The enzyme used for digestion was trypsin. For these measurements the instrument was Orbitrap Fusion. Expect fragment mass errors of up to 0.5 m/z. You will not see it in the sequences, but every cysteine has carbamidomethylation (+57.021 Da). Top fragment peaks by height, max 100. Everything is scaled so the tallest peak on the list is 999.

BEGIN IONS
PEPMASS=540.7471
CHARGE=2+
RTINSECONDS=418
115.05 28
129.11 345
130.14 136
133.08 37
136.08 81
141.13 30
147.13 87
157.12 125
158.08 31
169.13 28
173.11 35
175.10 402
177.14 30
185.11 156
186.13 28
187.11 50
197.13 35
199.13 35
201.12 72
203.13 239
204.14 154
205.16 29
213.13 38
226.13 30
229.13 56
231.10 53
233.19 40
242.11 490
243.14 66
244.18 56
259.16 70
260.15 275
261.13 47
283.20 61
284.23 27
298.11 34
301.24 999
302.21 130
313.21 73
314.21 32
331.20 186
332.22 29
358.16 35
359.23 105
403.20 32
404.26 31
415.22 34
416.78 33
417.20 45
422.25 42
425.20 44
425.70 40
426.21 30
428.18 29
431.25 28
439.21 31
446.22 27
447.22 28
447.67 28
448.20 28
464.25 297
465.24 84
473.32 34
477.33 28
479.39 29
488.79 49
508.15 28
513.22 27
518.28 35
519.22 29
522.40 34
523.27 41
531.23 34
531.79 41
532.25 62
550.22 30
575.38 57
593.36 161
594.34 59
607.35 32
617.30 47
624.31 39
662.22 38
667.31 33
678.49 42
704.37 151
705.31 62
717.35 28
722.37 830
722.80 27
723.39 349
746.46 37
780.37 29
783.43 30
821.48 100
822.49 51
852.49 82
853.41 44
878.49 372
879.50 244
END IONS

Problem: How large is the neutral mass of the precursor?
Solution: Evaluating 2 × (m/z − 1.00728) gives 1079.480 Da.

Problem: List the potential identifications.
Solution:
1. DSGVEEYPGK [99%]

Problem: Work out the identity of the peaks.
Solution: 301.24 [y3], 722.37 [y6], 242.11 [b3-H2O], 175.10 [a2], 878.49 [y8], 129.11 [y1-H2O], 464.25 [y4], 260.15 [b3], 879.50 [y8 M+1], 203.13 [b2], 331.20 [a4], 593.36 [y5], 185.11 [b2-H2O], 204.14 [y2], 704.37 [y6-H2O], 359.23 [b4], 821.48 [y7], 147.13 [y1], 465.24 [y4 M+1], 136.08 [Y immonium], 283.20 [y3-H2O], 594.34 [y5 M+1], 575.38 [y5-H2O], 822.49 [y7 M+1], 617.30 [b6], 780.37 [b7]

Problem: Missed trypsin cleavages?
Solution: No.